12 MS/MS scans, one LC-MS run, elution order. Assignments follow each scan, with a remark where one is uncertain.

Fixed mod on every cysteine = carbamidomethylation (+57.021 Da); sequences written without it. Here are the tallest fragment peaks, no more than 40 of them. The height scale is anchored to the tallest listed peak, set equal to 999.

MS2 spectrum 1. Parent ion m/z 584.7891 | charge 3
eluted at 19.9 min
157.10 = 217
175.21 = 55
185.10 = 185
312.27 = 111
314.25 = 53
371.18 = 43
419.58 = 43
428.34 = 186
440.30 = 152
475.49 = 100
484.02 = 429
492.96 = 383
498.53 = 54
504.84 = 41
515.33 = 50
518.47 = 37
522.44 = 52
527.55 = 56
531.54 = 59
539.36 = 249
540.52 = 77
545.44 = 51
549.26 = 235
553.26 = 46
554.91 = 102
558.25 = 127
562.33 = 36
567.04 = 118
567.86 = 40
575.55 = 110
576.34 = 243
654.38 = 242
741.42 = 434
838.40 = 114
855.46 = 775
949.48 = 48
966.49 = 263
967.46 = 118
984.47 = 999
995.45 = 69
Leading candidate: no reliable match

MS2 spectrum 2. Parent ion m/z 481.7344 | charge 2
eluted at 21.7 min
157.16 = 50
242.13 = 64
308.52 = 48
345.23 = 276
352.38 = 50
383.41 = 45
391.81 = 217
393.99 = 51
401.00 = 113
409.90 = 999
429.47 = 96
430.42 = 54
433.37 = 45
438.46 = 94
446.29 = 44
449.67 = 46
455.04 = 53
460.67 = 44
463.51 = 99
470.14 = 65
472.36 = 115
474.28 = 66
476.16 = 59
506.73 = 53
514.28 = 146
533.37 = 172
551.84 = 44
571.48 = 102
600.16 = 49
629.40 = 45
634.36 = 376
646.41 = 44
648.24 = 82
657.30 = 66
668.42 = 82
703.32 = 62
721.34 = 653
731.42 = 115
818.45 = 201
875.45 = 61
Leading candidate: SGPSTGMPTK 99%
Mods: none
Elemental formula: C39H67N11O15S
Intensity explained: 61%
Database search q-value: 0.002
Stretches of unproven order: P8-K10
Assignments:
345.23: y3 +PTK
476.16: y4 +M
533.37: y5 +G
634.36: y6 +T
721.34: y7 +S
818.45: y8 +P
409.90: y8²⁺
875.45: y9 +G
438.46: y9²⁺
242.13: b3 +SGP
703.32: y7-H2O
429.47: y9-H2O²⁺

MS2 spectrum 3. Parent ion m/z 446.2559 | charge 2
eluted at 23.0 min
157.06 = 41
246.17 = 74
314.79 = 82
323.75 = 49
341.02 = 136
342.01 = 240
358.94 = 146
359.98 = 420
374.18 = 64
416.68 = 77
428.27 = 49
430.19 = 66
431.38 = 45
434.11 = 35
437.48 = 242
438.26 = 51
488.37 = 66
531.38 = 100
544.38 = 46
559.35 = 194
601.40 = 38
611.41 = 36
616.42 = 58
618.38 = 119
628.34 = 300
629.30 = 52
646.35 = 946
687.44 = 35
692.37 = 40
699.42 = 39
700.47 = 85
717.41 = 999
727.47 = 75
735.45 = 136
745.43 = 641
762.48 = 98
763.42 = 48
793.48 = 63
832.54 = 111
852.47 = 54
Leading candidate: RPSFASVK 85%
Mods: none
Elemental formula: C40H66N12O11
Intensity explained: 65%
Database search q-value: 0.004
Stretches of unproven order: P2-S3
Assignments:
246.17: y2 +VK
735.45: y7
341.02: b3 +RPS
488.37: b4 +F
559.35: b5 +A
646.35: b6 +S
745.43: b7 +V
628.34: b6-H2O
727.47: b7-H2O
531.38: a5
618.38: a6
717.41: a7 or y7-H2O
437.48: p-H2O²⁺

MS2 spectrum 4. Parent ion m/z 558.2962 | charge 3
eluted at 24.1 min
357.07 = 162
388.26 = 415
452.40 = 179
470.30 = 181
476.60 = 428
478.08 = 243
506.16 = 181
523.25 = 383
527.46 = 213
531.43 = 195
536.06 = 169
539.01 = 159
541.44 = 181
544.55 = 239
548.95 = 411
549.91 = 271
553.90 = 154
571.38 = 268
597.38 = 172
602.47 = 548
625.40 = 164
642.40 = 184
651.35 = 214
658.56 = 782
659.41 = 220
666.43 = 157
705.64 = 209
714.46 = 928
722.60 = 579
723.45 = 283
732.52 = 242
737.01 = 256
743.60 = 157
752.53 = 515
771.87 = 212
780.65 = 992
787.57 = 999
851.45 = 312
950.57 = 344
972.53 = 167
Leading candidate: LDQLDDQIAEKKEK 90%
Mods: none
Elemental formula: C71H121N19O27
Intensity explained: 18%
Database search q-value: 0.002
Stretches of unproven order: D2-Q3, D5-I8, A9-E10, K11-K14
Assignments:
732.52: y6
602.47: y10²⁺
780.65: y13²⁺ +DQL
357.07: b3 +LDQ
470.30: b4 +L
571.38: b10²⁺

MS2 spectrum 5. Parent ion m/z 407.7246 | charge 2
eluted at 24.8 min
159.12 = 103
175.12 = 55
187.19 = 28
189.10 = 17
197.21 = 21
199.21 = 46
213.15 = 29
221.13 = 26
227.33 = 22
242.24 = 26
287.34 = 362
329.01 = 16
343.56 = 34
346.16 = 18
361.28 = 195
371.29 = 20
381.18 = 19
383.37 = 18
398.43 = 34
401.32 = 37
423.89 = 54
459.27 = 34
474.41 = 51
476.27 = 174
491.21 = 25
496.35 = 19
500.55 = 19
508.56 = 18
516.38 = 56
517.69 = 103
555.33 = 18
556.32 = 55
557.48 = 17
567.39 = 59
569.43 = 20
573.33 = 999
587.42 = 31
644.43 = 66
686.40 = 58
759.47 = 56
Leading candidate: GALPDSVR 90%
Mods: none
Elemental formula: C34H59N11O12
Intensity explained: 65%
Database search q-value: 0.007
Stretches of unproven order: G1-A2, S6-V7
Assignments:
175.12: y1 +R
361.28: y3 +SV
476.27: y4 +D
573.33: y5 +P
287.34: y5²⁺
686.40: y6 +L
242.24: b3 +GAL
459.27: y4-NH3
555.33: y5-H2O
556.32: y5-NH3
557.48: y5-NH3 M+1

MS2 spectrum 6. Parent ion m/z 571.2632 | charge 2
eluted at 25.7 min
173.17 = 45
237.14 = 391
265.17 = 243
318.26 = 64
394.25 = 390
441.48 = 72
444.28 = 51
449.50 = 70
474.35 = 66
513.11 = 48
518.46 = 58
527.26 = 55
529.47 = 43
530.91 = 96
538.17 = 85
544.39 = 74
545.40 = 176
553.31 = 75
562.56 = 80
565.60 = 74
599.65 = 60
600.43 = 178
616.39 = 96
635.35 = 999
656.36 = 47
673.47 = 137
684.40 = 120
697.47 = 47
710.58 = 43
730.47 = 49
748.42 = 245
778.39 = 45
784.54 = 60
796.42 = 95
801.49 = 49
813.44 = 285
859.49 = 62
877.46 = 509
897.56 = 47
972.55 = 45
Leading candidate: TYEIPEM(ox)SR 80%
Assignments:
538.17: y4
635.35: y5 +P
318.26: y5²⁺
748.42: y6 +I
877.46: y7 +E
265.17: b2 +TY
394.25: b3 +E
730.47: y6-H2O
859.49: y7-H2O
237.14: a2
562.56: p-H2O²⁺

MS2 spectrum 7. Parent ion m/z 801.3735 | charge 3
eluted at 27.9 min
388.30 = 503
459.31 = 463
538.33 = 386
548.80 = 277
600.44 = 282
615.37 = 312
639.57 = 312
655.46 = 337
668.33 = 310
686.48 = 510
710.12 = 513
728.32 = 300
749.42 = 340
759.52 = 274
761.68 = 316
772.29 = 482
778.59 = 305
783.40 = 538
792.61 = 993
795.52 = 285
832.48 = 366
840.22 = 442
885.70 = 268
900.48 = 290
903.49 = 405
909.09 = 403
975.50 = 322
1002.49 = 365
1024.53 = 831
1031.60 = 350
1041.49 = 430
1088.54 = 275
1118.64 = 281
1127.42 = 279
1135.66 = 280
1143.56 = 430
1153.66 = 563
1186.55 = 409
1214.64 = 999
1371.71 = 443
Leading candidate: no reliable match

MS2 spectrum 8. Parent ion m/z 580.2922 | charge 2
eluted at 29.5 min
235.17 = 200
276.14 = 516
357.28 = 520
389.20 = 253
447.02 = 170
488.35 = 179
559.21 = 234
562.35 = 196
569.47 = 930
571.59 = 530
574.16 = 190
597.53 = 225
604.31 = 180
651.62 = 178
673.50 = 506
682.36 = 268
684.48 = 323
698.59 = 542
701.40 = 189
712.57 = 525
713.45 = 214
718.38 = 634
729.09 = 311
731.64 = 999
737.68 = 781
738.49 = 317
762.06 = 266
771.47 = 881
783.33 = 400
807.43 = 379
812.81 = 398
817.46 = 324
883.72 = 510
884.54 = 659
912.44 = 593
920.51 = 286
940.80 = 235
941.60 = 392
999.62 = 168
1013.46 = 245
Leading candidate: CDISDPAIIR 90%
Mods: only the fixed ones
Elemental formula: C48H82N14O17S
Intensity explained: 27%
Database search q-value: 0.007
Stretches of unproven order: P6-R10
Assignments:
569.47: y5
684.48: y6 +D
771.47: y7 +S
884.54: y8 +I
999.62: y9 +D
276.14: b2 +CD
389.20: b3 +I
571.59: p-H2O²⁺

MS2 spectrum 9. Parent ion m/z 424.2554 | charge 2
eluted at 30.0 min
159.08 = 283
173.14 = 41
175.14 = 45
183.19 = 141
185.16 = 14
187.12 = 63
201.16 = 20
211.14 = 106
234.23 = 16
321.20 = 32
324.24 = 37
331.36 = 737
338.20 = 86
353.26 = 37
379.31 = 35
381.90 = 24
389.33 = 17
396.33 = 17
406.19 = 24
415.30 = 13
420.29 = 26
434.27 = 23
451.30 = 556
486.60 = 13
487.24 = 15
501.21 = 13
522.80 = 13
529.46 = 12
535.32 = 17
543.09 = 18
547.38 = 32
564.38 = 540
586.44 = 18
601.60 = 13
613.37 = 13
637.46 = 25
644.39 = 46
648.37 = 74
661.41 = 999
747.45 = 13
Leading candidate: SVPLIYR 95%
Mods: none
Elemental formula: C40H66N10O10
Intensity explained: 81%
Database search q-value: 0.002
Stretches of unproven order: S1-V2
Assignments:
175.14: y1 +R
338.20: y2 +Y
451.30: y3 +I
564.38: y4 +L
661.41: y5 +P
331.36: y5²⁺
187.12: b2 +SV
321.20: y2-NH3
434.27: y3-NH3
547.38: y4-NH3
644.39: y5-NH3
379.31: b4-H2O
159.08: a2

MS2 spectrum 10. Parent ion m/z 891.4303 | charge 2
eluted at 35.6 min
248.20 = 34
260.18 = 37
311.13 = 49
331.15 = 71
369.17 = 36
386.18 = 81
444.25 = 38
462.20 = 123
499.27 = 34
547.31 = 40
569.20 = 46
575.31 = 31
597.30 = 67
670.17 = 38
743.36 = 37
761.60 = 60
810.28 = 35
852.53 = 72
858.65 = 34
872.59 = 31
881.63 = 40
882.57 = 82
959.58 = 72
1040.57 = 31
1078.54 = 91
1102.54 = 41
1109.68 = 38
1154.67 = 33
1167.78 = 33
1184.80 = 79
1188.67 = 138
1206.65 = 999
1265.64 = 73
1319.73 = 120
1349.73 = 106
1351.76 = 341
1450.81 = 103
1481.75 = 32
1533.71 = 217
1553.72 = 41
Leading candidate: no peptide assigned

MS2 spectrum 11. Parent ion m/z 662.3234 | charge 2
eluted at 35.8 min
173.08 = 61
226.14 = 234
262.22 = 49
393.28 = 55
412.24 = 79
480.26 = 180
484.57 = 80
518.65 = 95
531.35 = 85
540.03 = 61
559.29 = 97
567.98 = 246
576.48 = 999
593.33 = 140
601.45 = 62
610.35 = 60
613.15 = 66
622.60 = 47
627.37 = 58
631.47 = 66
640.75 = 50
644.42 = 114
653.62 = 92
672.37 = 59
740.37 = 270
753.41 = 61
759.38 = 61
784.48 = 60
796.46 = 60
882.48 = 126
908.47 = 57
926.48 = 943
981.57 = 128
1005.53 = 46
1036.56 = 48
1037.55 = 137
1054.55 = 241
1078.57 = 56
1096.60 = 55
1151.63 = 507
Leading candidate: ATPQWFISMDK 99%
Mods: none
Elemental formula: C61H90N14O17S
Intensity explained: 63%
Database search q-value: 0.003
Stretches of unproven order: A1-T2, D10-K11
Assignments:
262.22: y2 +DK
393.28: y3 +M
480.26: y4 +S
593.33: y5 +I
740.37: y6 +F
926.48: y7 +W
1054.55: y8 +Q
1151.63: y9 +P
576.48: y9²⁺
173.08: b2 +AT
908.47: y7-H2O
1036.56: y8-H2O
1037.55: y8-NH3
653.62: p-H2O²⁺

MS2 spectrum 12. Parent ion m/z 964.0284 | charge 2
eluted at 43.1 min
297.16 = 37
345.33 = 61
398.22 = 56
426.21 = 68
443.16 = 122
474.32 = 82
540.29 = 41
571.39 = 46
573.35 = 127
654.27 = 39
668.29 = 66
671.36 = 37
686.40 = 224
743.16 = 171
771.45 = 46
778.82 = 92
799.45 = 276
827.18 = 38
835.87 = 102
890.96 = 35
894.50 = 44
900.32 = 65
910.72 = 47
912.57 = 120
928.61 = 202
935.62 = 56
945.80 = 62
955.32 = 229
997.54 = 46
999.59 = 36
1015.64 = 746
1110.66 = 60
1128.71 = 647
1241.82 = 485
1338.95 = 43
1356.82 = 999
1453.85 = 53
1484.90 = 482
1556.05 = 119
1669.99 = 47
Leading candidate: no reliable match

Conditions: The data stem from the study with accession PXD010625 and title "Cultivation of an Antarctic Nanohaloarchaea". Conditions of this sample: run type: fraction series; organism: Candidatus Nanohaloarchaeum antarcticus with Halorubrum lacusprofundi (enrichment co-culture); material: cells (whole cell protein extract); extract: SDS-PAGE gel slice, in-gel trypsin digest; fraction: gel slice 95-175 kDa. Digestion of the proteins employed trypsin. Note that the instrument was Orbitrap Fusion Lumos. Fragment m/z values are accurate only to about 0.5.